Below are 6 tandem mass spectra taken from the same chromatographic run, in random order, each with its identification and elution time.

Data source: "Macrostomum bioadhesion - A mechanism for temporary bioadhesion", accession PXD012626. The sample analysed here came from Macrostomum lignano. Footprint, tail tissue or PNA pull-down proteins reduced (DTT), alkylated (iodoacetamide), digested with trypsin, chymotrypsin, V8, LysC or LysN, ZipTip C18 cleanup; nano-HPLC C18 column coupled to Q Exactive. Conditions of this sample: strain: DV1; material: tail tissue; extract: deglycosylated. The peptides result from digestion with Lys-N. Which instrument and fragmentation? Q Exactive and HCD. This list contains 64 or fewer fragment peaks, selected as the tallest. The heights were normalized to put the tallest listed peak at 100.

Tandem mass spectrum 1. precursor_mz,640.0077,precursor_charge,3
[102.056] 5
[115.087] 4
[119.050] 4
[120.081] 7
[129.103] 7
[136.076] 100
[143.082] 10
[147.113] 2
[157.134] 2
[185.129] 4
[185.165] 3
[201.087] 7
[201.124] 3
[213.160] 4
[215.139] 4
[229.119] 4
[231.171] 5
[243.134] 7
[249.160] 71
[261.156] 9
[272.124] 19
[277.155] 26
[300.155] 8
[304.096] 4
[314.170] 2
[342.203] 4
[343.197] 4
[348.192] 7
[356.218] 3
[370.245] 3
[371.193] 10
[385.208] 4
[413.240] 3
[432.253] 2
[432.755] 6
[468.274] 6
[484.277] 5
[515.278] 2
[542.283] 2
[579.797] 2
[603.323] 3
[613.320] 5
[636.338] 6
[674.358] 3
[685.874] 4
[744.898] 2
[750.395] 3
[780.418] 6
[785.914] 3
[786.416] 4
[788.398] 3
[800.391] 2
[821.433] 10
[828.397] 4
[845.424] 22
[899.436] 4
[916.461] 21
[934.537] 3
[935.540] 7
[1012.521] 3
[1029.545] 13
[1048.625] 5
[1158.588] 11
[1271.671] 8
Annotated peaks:
136.076: Y immonium
249.160: a2
277.155: b2
845.424: y8
916.461: y9
272.124: internal AAE
1029.545: y10
1158.588: y11
821.433: y16(2+)
371.193: internal AAEV
143.082: internal AA
261.156: y2
1271.671: y12
300.155: internal AEV
201.087: internal AE
243.134: internal LE
129.103: y1-18
348.192: b3
636.338: y12(2+)
102.056: E immonium
229.119: internal EV
115.087: internal AA-28
342.203: internal EVL
213.160: internal VL
185.129: internal LA
215.139: internal LE-28
899.436: y9-17
786.416: y15(2+) 13C
828.397: y8-17
685.874: y13(2+)
385.208: internal LAAE
674.358: y6
201.124: internal EV-28
785.914: y15(2+)
185.165: internal VL-28
750.395: y14(2+)
413.240: internal AEVL
603.323: y5
1012.521: y10-17
356.218: internal LEL
788.398: y7
515.278: y10(2+)
147.113: y1
314.170: internal ELA
157.134: internal LA-28
579.797: y11(2+)
Match: YLAAEVLELAGNAARDNK
Reliability: very strong, 99%
Next best: none
RT: 51.2 min

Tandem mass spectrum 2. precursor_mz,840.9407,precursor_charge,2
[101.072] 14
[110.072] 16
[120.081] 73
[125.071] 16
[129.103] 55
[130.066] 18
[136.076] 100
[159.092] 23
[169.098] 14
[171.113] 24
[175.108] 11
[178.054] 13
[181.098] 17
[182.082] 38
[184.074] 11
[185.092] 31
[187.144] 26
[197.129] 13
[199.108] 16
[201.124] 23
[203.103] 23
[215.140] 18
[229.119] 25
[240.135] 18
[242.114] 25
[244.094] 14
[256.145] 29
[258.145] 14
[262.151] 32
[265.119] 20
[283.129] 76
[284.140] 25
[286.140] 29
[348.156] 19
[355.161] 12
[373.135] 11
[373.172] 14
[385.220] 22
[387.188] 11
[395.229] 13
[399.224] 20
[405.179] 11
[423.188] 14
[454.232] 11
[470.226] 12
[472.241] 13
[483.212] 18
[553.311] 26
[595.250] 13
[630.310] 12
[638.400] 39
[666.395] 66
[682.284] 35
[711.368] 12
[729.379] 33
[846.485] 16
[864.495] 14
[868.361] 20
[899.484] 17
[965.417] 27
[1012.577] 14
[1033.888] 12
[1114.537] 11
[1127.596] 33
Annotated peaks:
136.076: Y immonium
283.129: y2
182.082: y1
1127.596: b11
729.379: b7
286.140: internal GID
399.224: internal IGID
265.119: y2-18
240.135: b2-18
899.484: b9
1012.577: b10
423.188: y4-18
258.145: b2
373.172: b3
472.241: b4
711.368: b7-18
630.310: b6
355.161: b3-18
454.232: b4-18
387.188: internal DLGT
Match: KEDVGTVIGIDLGTTY
Reliability: very strong, 99%
Next best: none
RT: 50.2 min

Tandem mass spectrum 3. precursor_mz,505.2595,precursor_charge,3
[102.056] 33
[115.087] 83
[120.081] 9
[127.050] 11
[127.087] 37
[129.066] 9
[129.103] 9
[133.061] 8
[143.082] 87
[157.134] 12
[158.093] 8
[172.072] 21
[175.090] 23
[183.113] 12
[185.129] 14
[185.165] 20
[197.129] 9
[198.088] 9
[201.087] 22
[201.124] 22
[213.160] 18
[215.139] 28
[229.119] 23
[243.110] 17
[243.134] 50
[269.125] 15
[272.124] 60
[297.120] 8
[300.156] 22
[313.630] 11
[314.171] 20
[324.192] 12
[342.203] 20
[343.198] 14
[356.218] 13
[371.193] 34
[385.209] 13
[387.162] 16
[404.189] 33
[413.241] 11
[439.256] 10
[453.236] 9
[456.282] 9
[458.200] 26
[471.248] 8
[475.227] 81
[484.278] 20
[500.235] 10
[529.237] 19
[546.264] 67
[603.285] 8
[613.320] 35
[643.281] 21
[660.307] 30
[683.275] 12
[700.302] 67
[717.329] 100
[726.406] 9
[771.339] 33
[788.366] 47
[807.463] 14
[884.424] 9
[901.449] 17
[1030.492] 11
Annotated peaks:
717.329: y7
143.082: b2
115.087: a2
475.227: y4
546.264: y5
700.302: y7-17
272.124: b3
243.134: internal LE
788.366: y8
613.320: b6
371.193: b4
102.056: E immonium
404.189: y3
771.339: y8-17
660.307: y6
215.139: internal LE-28
458.200: y4-17
229.119: internal EV
201.124: internal EV-28
300.156: internal AEV
201.087: internal AE
172.072: internal GN
643.281: y6-17
484.278: b5
342.203: internal EVL
185.165: internal VL-28
314.171: internal ELA
529.237: y5-17
213.160: internal VL
243.110: internal AGN
901.449: y9
387.162: y3-17
343.198: a4
185.129: internal LA
356.218: internal LEL
157.134: internal LA-28
324.192: internal EVL-18
413.241: internal AEVL
1030.492: y10
456.282: a5
129.066: internal AG
884.424: y9-17
726.406: b7
471.248: internal EVLE
133.061: y1
Match: AAEVLELAGNAARDN
Reliability: very strong, 99%
Next best: none
RT: 38.5 min

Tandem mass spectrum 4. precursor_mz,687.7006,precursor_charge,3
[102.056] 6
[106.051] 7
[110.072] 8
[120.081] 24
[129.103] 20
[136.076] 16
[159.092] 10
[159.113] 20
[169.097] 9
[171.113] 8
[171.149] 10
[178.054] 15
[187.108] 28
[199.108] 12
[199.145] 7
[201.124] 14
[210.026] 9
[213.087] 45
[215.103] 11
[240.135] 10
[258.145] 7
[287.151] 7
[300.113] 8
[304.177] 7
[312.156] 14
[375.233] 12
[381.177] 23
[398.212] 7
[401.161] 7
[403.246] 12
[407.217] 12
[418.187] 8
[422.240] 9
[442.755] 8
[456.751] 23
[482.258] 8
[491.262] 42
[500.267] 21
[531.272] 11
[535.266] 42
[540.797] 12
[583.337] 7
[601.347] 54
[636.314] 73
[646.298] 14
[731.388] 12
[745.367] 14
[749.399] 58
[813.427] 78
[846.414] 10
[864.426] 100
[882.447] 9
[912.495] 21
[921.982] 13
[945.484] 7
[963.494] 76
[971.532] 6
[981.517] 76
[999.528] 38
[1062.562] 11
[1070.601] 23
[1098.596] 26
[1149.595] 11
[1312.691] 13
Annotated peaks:
864.426: y7
813.427: b7
981.517: b9-18
963.494: y8
636.314: y5
749.399: y6
601.347: b5
213.087: internal PD
491.262: b9-18(2+)
535.266: y4
999.528: b9
187.108: internal VS
1098.596: b10
120.081: F immonium
456.751: b8(2+)
1070.601: a10
912.495: b8
500.267: b9(2+)
159.113: internal VS-28
201.124: y2-18
312.156: internal PDV
1312.691: b12
921.982: b16(2+)
403.246: b3
540.797: b10-18(2+)
731.388: y6-18
375.233: y3
199.108: internal PT
407.217: b7(2+)
1149.595: y10
1062.562: y9
215.103: internal DV
531.272: internal LTC[+57.0215]R
171.149: internal VV-28
846.414: y7-18
169.097: internal VS-18
418.187: internal TC[+57.0215]R
171.113: internal PT-28
398.212: b7-18(2+)
304.177: b2
106.051: y1
287.151: b2-17
583.337: b5-18
945.484: y8-18
199.145: internal VV
971.532: a9
Match: FRVPTPDVSVVDLTC[+57.0215]RLS
Reliability: very strong, 99%
Next best: none
RT: 50.1 min

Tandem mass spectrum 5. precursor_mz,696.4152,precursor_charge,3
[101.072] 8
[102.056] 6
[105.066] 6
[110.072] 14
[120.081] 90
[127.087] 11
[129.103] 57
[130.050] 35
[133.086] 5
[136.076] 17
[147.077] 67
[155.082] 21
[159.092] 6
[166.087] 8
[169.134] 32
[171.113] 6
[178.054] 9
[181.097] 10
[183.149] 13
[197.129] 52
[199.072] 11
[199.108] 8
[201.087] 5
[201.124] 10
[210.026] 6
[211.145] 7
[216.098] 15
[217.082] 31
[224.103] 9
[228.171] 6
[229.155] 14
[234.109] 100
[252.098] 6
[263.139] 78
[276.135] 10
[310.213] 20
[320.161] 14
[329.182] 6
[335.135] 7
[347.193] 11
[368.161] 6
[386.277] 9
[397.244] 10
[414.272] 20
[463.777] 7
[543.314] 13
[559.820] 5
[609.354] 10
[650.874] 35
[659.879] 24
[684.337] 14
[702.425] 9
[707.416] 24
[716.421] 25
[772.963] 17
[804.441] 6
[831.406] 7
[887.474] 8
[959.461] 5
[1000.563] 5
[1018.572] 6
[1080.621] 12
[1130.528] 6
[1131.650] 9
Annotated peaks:
234.109: y2
147.077: y1
197.129: internal VP
650.874: b14-18(2+)
130.050: y1-17
169.134: internal VP-28
217.082: y2-17
716.421: b15(2+)
659.879: b14(2+)
707.416: b15-18(2+)
310.213: internal PVI
414.272: b4
772.963: b16(2+)
216.098: y2-18
110.072: H immonium
543.314: y5
347.193: y3
397.244: b4-17
201.124: internal VT
609.354: b13(2+)
386.277: a4
101.072: Q immonium
211.145: b2-17
171.113: internal IG
228.171: b2
329.182: y3-18
559.820: b12(2+)
Match: KVSVPVIGGHSGVTIIPVISQ
Reliability: very strong, 99%
Next best: none
RT: 47.7 min

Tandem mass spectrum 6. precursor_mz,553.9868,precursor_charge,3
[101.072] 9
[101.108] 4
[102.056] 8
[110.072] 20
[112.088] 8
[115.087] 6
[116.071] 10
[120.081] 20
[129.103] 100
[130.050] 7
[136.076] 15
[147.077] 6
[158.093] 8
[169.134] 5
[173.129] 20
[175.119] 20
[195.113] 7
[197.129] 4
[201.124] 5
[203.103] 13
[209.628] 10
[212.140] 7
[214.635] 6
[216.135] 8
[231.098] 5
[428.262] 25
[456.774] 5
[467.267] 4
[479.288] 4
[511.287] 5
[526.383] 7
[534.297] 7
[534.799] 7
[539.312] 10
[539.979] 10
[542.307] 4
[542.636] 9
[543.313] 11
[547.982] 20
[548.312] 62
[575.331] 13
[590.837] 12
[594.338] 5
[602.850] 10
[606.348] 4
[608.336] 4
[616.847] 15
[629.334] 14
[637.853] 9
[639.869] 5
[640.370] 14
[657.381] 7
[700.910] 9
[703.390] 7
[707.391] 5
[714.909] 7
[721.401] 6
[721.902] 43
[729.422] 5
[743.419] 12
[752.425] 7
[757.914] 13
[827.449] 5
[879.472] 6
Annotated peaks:
548.312: prec-17(3+)
428.262: y4
547.982: prec-18(3+)
175.119: y1
120.081: F immonium
616.847: b11(2+)
629.334: y12-17(2+)
757.914: y14-17(2+)
575.331: y5
743.419: b14(2+)
543.313: b10(2+)
101.072: Q immonium
637.853: y12(2+)
112.088: R-17 immonium
158.093: y1-17
703.390: y6
534.799: b10-17(2+)
714.909: b13(2+)
212.140: b2-18
214.635: y4(2+)
594.338: y11(2+)
707.391: y13-17(2+)
511.287: y14(3+)
827.449: b8-17
169.134: internal PV-28
479.288: b9(2+)
542.307: b5-18
608.336: b11-17(2+)
197.129: internal PV
101.108: a1
Match: KTRSSRAGLQFPVGR
Reliability: very strong, 99%
Next best: none
RT: 24.0 min